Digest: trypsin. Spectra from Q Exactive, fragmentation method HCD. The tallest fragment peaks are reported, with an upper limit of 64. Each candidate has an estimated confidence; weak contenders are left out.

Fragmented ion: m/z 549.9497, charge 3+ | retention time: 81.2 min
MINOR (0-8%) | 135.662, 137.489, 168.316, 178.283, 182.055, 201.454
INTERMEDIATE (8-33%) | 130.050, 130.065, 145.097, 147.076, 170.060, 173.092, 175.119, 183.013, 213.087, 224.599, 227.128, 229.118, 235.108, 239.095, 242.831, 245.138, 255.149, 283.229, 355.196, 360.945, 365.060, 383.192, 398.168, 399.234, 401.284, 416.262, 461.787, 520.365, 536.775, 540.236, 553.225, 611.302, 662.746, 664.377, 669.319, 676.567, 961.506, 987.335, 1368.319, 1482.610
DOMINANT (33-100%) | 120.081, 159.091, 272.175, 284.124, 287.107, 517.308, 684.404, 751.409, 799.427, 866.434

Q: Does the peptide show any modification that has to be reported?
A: No, nothing to report.

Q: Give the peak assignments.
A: y7 = 866.434, y4 = 517.308, y6 = 751.409, internal PDA = 284.124, imm(F) = 120.081, b7 = 669.319, y1 = 175.119, y5 = 664.377, b2 = 173.092, a2 = 145.097, y8-H2O = 961.506, internal PDAVID = 611.302, internal PDAV = 383.192, b6-NH3 = 553.225, internal ANPD = 398.168, y3-NH3 = 399.234, y3 = 416.262

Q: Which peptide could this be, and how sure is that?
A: TANPDAVIDSFTQLR [near certain]

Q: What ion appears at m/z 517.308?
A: Peak at m/z 517.308, assigned y4: the last 4 residues (TQLR), charge 1+.

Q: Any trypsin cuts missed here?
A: Missed cleavages: none.

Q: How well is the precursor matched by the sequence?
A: We calculate m/z 549.9494, so the error is +0.5 ppm.